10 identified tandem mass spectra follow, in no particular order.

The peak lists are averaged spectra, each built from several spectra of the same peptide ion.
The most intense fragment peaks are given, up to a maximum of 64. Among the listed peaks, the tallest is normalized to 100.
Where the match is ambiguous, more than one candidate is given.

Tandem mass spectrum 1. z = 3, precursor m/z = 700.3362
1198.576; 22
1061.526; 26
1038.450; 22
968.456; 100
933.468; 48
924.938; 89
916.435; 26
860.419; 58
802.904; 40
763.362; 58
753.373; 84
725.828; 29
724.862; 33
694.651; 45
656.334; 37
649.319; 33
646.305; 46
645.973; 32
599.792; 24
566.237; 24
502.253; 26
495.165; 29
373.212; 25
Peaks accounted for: 373.212 y3 +PTR | 502.253 y4 +E | 649.319 y5 +F | 763.362 y6 +N | 933.468 y8 +GL | 1061.526 y9 +Q | 1198.576 y10 +H | 599.792 y10²⁺ | 656.334 y11²⁺ +I | 724.862 y12²⁺ +H | 753.373 y13²⁺ +G | 802.904 y14²⁺ +V | 860.419 y15²⁺ +D | 924.938 y16²⁺ +E | 968.456 y17²⁺ +S | 645.973 y17³⁺ | 495.165 b4 | 1038.450 b9 | 725.828 b13²⁺ | 916.435 y8-NH3 | 694.651 precursor-NH3³⁺ | 646.305 y17³⁺ isotope
Proposed peptides:
- YSEDVGHIHQGLNFEPTR [confident, 99%]

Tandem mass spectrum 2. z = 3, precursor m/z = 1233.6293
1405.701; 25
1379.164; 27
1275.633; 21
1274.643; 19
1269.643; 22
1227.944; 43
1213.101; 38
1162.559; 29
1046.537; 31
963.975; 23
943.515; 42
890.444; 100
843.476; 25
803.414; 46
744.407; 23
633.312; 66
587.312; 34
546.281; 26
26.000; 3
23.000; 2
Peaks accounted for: 546.281 y4 | 633.312 y5 +S | 803.414 y7 +GI | 890.444 y8 +S | 1046.537 y10 +GV | 1274.643 y12 +LD | 587.312 b6 | 943.515 b10 | 1213.101 b23²⁺ | 1269.643 b24²⁺ +L | 1227.944 precursor-NH3³⁺ | 1275.633 y12 isotope
Proposed peptides:
- VVVTGMGVVTPLGHDPDVFYNNLLDGVSGISEIER [fairly confident, 90%]

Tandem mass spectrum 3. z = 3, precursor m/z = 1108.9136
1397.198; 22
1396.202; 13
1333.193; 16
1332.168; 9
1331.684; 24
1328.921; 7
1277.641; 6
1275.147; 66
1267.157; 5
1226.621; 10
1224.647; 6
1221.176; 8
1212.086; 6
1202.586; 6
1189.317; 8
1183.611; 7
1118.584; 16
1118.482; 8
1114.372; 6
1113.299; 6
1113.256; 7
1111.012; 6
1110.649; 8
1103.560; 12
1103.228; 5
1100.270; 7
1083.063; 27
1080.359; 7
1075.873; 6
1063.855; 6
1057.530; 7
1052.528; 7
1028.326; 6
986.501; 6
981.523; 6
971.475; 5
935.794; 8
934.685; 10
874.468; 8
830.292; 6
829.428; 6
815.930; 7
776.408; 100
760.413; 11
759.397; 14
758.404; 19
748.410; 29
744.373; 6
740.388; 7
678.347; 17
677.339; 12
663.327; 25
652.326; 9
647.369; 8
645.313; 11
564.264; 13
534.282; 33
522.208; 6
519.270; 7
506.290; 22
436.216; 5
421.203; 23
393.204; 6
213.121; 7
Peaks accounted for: 1083.063 y20²⁺ | 1118.584 y21²⁺ +A | 1275.147 y24²⁺ +PSE | 1331.684 y25²⁺ +L | 1396.202 y26²⁺ +E | 1075.873 y30³⁺ | 421.203 b4 | 534.282 b5 +I | 663.327 b6 +E | 776.408 b7 +L | 1052.528 b19²⁺ | 1226.621 b23²⁺ | 645.313 b6-H2O | 758.404 b7-H2O | 393.204 a4 | 506.290 a5 | 748.410 a7 | 1103.228 precursor-NH3³⁺ | 519.270 internal YIEL | 759.397 b7-H2O isotope | 760.413 b7-H2O 2nd isotope | 1103.560 precursor-NH3³⁺ isotope | 1332.168 y25²⁺ isotope
Proposed peptides:
- VGTYIELPSEAPPVIEDHRPPPGWPSSGVIK [fairly confident, 90%]

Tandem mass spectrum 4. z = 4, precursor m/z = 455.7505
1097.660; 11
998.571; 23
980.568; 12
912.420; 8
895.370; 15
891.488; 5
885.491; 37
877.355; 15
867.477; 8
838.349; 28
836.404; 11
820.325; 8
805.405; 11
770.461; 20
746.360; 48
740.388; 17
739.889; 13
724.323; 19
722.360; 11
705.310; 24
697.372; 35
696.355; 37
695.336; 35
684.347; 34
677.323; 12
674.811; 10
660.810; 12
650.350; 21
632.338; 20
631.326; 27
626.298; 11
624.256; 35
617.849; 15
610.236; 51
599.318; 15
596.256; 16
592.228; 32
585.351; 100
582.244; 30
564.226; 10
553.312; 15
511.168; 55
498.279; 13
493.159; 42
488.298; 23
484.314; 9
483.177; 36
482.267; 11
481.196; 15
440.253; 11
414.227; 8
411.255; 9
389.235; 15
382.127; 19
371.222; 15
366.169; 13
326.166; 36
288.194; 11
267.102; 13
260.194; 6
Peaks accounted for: 260.194 y2 +IK | 389.235 y3 +E | 488.298 y4 +V | 585.351 y5 +P | 770.461 y7 +GK | 885.491 y8 +N[Deamidated] | 998.571 y9 +I | 1097.660 y10 +V | 617.849 y11²⁺ +H | 739.889 y13²⁺ +DE | 371.222 y3-H2O | 867.477 y8-H2O | 980.568 y9-H2O | 705.310 b6-H2O | 326.166 internal PVE | 366.169 internal EHV | 382.127 internal DEH | 414.227 internal IN[Deamidated]GK | 481.196 internal DEHV | 511.168 internal EDEH | 740.388 y13²⁺ isotope
Proposed peptides:
- VIEDEHVIN[Deamidated]GKPVEIK [confident, 99%]

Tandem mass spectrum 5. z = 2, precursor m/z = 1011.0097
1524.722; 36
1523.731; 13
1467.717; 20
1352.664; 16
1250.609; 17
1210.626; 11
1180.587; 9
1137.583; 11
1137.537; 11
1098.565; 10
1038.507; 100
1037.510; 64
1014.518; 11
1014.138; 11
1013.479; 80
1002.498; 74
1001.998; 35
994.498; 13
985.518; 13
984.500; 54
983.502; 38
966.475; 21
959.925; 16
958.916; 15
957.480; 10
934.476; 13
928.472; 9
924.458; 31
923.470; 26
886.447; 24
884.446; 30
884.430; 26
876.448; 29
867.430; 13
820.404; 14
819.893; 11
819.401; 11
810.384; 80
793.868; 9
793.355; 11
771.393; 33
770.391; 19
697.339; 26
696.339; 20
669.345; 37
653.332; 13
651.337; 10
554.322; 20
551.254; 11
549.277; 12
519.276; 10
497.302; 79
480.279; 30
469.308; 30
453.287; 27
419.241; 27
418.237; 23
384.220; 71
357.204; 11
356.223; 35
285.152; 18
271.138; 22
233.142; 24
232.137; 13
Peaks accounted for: 232.137 y2 +GR | 418.237 y4 +SV | 549.277 y5 +M | 696.339 y6 +F | 810.384 y7 +N | 923.470 y8 +I | 1038.507 y9 +N[Deamidated] | 1137.583 y10 +V | 1352.664 y12 +TN | 1467.717 y13 +D | 1524.722 y14 +G | 819.401 y15²⁺ +L | 271.138 b3 +VGN | 384.220 b4 +I | 497.302 b5 +L | 554.322 b6 +G | 669.345 b7 +D | 770.391 b8 +T | 884.446 b9 +N | 983.502 b10 +V | 1098.565 b11 +N[Deamidated] | 793.355 y7-NH3 | 924.458 y17-NH3²⁺ | 480.279 b5-NH3 | 651.337 b7-H2O | 867.430 b9-NH3 | 966.475 b10-NH3 | 356.223 a4 | 469.308 a5 | 1001.998 precursor-H2O²⁺ | 1002.498 precursor-NH3²⁺ | 285.152 internal GNI | 819.893 y15²⁺ isotope | 820.404 y15²⁺ 2nd isotope
Proposed peptides:
- VGNILGDTNVN[Deamidated]INFMSVGR [fairly confident, 90%]
- VGNILGDTN[Deamidated]VNINFMSVGR [doubtful, 5%]
The peaks do not settle the modification site.

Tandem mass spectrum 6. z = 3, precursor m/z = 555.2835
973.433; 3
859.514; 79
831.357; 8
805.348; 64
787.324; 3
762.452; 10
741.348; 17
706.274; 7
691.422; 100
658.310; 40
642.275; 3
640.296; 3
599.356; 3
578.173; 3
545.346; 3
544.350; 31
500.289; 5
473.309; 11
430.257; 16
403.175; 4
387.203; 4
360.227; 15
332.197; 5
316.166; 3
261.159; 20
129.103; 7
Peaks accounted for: 261.159 y2 +NK | 360.227 y3 +V | 473.309 y4 +L | 544.350 y5 +A | 691.422 y6 +F | 762.452 y7 +A | 859.514 y8 +P | 430.257 y8²⁺ | 658.310 b6 | 805.348 b7 +M[Oxidation] | 403.175 b7²⁺ | 973.433 b9 +PA | 129.103 y1-H2O | 640.296 b6-H2O | 741.348 b7-CH4SO | 787.324 b7-H2O | 316.166 internal PAF | 332.197 internal FAL | 387.203 internal PAFA | 500.289 internal PAFAL | 599.356 internal PAFALV | 545.346 y5 isotope
Proposed peptides:
- VKDEEGM[Oxidation]PAFALVNK [confident, 99%]

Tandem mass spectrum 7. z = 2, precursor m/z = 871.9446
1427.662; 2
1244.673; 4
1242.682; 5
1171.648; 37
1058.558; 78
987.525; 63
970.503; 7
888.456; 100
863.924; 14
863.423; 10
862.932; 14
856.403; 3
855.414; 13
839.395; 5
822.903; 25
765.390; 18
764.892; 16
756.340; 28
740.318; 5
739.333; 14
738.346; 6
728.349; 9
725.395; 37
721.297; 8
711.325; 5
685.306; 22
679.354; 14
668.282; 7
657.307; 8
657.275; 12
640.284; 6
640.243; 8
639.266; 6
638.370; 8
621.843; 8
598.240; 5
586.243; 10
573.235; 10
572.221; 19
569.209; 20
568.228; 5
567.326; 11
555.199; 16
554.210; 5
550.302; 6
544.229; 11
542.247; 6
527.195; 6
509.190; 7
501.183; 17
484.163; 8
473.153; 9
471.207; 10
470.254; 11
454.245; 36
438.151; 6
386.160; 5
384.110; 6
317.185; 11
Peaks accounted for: 317.185 y3 +AAR | 454.245 y4 +H | 567.326 y5 +I | 638.370 y6 +A | 725.395 y7 +S | 888.456 y8 +Y | 987.525 y9 +V | 1058.558 y10 +A | 1171.648 y11 +L | 1242.682 y12 +A | 621.843 y12²⁺ | 679.354 y13²⁺ +D | 764.892 y15²⁺ +GN | 386.160 b4 | 501.183 b5 +D | 572.221 b6 +A | 685.306 b7 +L | 756.340 b8 +A | 855.414 b9 +V | 550.302 y5-NH3 | 970.503 y9-NH3 | 484.163 b5-NH3 | 554.210 b6-H2O | 555.199 b6-NH3 | 668.282 b7-NH3 | 544.229 a6 | 657.307 a7 | 728.349 a8 | 862.932 precursor-H2O²⁺ | 863.423 precursor-NH3²⁺ | 765.390 y15²⁺ isotope | 856.403 b9 isotope | 863.924 precursor-NH3²⁺ isotope
Proposed peptides:
- VDGNDALAVYSAIHAAR [confident, 99%]

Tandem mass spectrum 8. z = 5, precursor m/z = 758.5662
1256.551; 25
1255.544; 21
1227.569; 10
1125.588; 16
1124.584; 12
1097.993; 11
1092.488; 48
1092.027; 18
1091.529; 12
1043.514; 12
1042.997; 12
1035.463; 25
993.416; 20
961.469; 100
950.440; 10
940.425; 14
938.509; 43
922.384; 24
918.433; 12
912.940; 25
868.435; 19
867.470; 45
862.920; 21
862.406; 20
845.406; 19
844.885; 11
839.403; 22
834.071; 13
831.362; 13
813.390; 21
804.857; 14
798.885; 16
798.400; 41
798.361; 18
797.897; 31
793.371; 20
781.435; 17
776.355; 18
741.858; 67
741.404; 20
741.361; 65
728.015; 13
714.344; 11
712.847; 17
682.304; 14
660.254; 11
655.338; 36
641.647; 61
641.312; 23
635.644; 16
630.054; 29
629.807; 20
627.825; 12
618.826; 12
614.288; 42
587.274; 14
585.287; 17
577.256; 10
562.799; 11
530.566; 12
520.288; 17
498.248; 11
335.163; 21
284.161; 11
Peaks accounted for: 520.288 y4 | 867.470 y7 +SFL | 938.509 y8 +A | 1124.584 y9 +W | 562.799 y9²⁺ | 655.338 y11²⁺ +GQ | 712.847 y12²⁺ +N[Deamidated] | 741.361 y13²⁺ +G | 797.897 y14²⁺ +I | 862.406 y15²⁺ +E | 912.940 y16²⁺ +T | 961.469 y17²⁺ +P | 641.312 y17³⁺ | 1042.997 y18²⁺ +Y | 1091.529 y19²⁺ +P | 728.015 y19³⁺ | 845.406 y23³⁺ | 922.384 b7 | 1035.463 b8 +L | 1092.488 b9 +G | 1255.544 b10 +Y | 1097.993 b19²⁺ | 498.248 internal PTEIG | 741.858 y13²⁺ isotope | 798.400 y14²⁺ isotope | 862.920 y15²⁺ isotope | 1043.514 y18²⁺ isotope | 1092.027 y19²⁺ isotope | 1125.588 y9 isotope | 1256.551 b10 isotope
Proposed peptides:
- YVDDKDWLGYPGPTPYPTEIGN[Deamidated]GQWASFLHVHK [confident, 98%]

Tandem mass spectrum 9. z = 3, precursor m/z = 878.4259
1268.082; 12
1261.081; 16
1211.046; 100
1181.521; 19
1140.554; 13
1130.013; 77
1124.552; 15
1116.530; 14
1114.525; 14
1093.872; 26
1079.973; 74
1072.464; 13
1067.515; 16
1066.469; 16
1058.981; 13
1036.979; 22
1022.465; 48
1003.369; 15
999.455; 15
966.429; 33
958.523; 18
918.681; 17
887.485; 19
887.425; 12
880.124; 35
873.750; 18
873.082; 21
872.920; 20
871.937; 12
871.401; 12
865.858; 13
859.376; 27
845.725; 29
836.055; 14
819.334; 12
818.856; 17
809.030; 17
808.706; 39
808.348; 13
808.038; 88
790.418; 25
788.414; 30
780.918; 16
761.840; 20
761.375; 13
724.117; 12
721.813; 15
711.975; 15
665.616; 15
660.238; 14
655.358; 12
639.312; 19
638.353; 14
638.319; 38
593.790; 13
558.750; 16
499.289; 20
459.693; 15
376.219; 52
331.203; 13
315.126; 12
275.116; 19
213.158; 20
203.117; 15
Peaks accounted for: 638.319 y5 | 1114.525 y9 | 721.813 y13²⁺ | 1022.465 y18²⁺ | 1079.973 y19²⁺ +D | 1211.046 y21²⁺ +YV | 213.158 b2 +VL | 376.219 b3 +Y | 639.312 y5 isotope
Proposed peptides:
- VLYVDIDVHHGDGVEEAFFTTNR [fairly confident, 90%]

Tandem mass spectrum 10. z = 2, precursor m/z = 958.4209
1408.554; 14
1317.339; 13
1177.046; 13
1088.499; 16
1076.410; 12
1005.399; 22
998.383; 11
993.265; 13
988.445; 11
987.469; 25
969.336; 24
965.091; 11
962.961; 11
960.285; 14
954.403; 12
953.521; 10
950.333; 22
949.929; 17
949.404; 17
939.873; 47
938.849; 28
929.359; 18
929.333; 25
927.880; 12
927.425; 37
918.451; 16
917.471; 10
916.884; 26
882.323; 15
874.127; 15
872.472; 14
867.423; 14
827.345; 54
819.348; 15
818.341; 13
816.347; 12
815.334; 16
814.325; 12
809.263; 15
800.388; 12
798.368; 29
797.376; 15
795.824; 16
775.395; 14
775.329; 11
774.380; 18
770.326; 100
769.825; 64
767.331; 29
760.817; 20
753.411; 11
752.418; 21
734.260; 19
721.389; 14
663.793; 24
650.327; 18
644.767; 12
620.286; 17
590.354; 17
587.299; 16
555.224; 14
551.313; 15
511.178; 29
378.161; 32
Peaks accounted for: 987.469 y8 | 620.286 y10²⁺ +HD | 663.793 y11²⁺ +S | 769.825 y13²⁺ +PD | 827.345 y14²⁺ +D | 378.161 b3 +VYD | 814.325 b7 | 929.359 b8 +D | 760.817 y13-H2O²⁺ | 818.341 y14-H2O²⁺ | 555.224 b10-H2O²⁺ | 949.404 precursor-H2O²⁺ | 770.326 y13²⁺ isotope
Proposed peptides:
- VYDPDSHDPTYTSQYK [fairly confident, 90%]

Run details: Origin (species): Zea mays. Precursors were fragmented using CID.